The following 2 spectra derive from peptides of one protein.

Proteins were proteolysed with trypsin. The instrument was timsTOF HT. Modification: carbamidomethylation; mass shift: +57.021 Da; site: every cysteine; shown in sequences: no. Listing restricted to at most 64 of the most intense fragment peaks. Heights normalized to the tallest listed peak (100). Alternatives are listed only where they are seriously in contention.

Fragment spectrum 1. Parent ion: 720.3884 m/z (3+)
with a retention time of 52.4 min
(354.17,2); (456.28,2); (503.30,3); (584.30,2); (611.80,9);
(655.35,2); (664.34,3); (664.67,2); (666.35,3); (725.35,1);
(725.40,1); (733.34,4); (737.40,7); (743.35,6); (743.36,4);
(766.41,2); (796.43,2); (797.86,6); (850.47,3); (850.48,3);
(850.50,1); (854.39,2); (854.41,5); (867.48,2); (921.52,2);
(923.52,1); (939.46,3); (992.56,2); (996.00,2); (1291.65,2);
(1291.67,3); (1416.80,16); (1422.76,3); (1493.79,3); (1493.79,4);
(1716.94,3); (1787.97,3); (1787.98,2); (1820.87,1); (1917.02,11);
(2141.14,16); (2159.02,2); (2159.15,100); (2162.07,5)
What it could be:
#1 EIEAGKDPKQAAAIAYSIQR	99%
What each peak is: b3-H2O (354.17) | y4 (503.30) | b11++ (584.30) | b13++ (655.35) | y5 (666.35) | b7-H2O (725.35) | y6 (737.40) | b7 (743.35) | y14++ (766.41) | y16-NH3++ (850.47) | y7 (850.48) | y8 (921.52) | y9 (992.56) | b13-H2O (1291.67) | y13 (1416.80) | b14 (1422.76) | b15 (1493.79) | y16 (1716.94) | y17 (1787.97) | y18 (1917.02) | precursor (2159.15)

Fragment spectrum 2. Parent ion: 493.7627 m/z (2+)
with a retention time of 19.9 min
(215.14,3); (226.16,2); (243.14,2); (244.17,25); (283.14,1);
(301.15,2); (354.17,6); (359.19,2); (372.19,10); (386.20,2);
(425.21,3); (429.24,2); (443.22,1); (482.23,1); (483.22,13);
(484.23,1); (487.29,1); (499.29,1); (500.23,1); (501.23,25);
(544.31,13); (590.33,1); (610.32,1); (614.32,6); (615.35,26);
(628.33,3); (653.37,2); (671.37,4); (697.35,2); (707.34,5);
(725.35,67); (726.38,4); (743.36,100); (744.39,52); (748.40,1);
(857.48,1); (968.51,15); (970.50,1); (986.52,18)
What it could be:
#1 EIEAGKDPK	99%
What each peak is: a2 (215.14) | y2-H2O (226.16) | b2 (243.14) | y2 (244.17) | int GKD (301.15) | b3-H2O (354.17) | y3 (359.19) | b7++ (372.19) | int EAGK (386.20) | b4-H2O (425.21) | y8++ (429.24) | b4 (443.22) | b5-H2O (482.23) | y4 (487.29) | b5 (500.23) | y5 (544.31) | b6-H2O (610.32) | y6 (615.35) | b6 (628.33) | b7-H2O (725.35) | y7-H2O (726.38) | b7 (743.36) | y7 (744.39) | y8 (857.48) | precursor (986.52)

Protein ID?
Virion protein (A0A6M4B7U4, Pseudomonas phage).

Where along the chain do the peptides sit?
EIEAGKDPK (19-27), EIEAGKDPKQAAAIAYSIQR (19-38).

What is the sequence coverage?
20/68 residues (29%).